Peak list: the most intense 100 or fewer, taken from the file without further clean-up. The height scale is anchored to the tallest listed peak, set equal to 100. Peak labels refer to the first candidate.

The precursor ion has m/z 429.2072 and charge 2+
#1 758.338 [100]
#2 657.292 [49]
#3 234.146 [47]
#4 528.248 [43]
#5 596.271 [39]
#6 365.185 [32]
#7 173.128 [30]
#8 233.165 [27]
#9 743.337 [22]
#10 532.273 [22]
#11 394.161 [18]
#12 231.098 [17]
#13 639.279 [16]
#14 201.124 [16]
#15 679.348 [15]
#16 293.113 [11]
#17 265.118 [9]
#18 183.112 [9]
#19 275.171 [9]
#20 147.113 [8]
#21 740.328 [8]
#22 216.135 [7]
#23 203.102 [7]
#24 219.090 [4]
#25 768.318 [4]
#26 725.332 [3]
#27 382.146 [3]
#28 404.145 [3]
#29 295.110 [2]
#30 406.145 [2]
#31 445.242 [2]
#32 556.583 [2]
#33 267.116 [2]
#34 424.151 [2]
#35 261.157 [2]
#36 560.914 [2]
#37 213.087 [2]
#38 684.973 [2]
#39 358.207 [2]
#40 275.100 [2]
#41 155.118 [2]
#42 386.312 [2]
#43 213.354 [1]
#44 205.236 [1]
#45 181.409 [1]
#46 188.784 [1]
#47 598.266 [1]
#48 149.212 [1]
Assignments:
758.338,y6
657.292,y5
234.146,y2
528.248,y4
365.185,y3
173.128,a2
394.161,int TEY
231.098,int TE
639.279,y5-H2O
201.124,b2
293.113,int EY
265.118,int EY-CO
183.112,b2-H2O
147.113,y1
740.328,y6-H2O
216.135,y2-H2O
203.102,int TE-CO
382.146,int YMS
295.110,int YM
406.145,int EYM-H2O
267.116,int YM-CO
424.151,int EYM
213.087,int TE-H2O
Best hit: VTEYMSK 99%
Molecular formula: C37H60N8O13S
Precursor error: -0.2 ppm
Matched intensity: 72%

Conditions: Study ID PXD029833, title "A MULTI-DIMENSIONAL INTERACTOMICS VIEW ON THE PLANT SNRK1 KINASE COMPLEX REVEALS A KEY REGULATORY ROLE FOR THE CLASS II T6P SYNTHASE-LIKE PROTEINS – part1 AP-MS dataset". Sample: Arabidopsis thaliana. The sample was digested using trypsin.